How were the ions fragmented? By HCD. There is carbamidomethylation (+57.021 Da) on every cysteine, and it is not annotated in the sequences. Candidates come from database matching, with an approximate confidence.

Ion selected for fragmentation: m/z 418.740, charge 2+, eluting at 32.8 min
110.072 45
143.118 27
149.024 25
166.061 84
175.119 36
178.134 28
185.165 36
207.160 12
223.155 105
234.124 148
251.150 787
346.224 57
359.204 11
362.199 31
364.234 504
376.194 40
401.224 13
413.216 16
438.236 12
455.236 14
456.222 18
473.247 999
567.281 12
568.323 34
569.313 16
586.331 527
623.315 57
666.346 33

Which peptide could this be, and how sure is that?
LHLPGSGR, probability 99%

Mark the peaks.
473.247 [y5] | 251.150 [b2] | 586.331 [y6] | 364.234 [b3] | 223.155 [a2] | 346.224 [b3-H2O] | 110.072 [immonium H] | 376.194 [y4] | 175.119 [y1] | 568.323 [y6-H2O] | 362.199 [y7^2] | 456.222 [y5-NH3] | 455.236 [y5-H2O]